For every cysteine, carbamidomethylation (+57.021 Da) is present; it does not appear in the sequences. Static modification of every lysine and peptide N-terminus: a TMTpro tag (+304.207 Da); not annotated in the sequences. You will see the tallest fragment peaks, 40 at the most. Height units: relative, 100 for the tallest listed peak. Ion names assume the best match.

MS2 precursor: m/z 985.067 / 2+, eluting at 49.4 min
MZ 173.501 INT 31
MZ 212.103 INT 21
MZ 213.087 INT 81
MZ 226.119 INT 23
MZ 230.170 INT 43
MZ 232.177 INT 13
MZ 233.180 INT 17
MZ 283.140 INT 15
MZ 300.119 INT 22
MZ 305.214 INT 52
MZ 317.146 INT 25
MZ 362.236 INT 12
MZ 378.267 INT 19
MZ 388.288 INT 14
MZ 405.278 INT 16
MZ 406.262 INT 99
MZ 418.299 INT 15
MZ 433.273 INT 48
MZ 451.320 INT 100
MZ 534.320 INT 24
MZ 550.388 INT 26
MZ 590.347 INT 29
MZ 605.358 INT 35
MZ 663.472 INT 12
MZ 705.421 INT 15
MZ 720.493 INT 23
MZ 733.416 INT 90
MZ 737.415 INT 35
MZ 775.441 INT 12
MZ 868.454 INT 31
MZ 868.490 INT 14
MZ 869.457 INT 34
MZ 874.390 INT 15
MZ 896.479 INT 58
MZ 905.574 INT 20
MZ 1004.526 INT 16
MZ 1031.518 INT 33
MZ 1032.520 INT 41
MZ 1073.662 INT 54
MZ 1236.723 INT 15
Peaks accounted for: 451.320 y1+ +K | 550.388 y2+ +V | 663.472 y3+ +L | 720.493 y4+ +G | 905.574 y6+ +AN | 1073.662 y8+ +PA | 1236.723 y9+ +Y | 433.273 b1+ +Q | 534.320 b2+ +T | 605.358 b3+ +A | 733.416 b4+ +Q | 896.479 b5+ +Y | 405.278 a1+ | 705.421 a4+ | 868.490 a5+ | 305.214 intact tag
Top hit: QTAQYPAANGLVK
Probability: 0.99
PTMs: only the fixed ones
Explained intensity: 46%
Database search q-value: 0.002
Residues whose order the peaks leave open: P6-A7, A8-N9

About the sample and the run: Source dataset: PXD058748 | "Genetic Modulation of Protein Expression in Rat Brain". The origin of the sample is Rattus norvegicus. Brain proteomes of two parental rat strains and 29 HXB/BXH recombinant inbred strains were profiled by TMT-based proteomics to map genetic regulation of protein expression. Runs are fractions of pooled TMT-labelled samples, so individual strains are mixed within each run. Experimental condition: material: whole brain. The sample was digested using trypsin. Measured on Orbitrap Fusion (HCD).